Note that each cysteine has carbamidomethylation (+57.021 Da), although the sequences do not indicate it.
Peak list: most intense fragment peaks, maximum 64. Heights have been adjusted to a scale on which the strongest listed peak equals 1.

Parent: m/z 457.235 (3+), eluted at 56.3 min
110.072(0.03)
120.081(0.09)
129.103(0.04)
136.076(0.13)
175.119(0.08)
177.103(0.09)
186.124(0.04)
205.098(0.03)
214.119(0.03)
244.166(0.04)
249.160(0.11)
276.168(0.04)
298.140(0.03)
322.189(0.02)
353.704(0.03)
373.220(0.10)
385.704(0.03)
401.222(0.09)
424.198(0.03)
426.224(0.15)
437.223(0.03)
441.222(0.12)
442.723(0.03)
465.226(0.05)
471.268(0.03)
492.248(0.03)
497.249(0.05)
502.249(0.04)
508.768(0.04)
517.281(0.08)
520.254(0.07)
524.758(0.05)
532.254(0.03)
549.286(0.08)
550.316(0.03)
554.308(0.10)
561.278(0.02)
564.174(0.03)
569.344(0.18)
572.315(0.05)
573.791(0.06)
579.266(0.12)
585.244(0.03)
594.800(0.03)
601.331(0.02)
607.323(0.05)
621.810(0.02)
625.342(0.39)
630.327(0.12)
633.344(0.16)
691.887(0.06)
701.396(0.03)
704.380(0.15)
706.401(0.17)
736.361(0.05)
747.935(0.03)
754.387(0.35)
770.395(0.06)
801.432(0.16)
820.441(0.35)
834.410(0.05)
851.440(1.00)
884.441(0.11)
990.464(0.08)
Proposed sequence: GFVNTPEAIHER
Conf.: secure
PTMs: none; Calculated monoisotopic mass: 1368.6786 Da; Share of listed intensity explained: 44%; Bond coverage: 7 of 11; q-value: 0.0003; Order not shown by the fragments: G1-F2, V3-T5, H10-E11
Annotated peaks: 110.072 = imm H, 120.081 = imm F, 175.119 = y1, 177.103 = a2, 186.124 = int(VN-CO), 205.098 = b2, 214.119 = int(VN), 276.168 = a3, 298.140 = int(PEA), 322.189 = int(AIH), 424.198 = y3-NH3, 426.224 = y7++, 441.222 = y3, 554.308 = y4, 625.342 = y5, 754.387 = y6, 834.410 = y7-NH3, 851.440 = y7

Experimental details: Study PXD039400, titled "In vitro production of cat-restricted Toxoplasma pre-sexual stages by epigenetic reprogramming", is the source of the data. Organisms in this study: Homo sapiens and Toxoplasma gondii RH. Peptides were generated by digestion with trypsin. MS instrument: Q Exactive HF.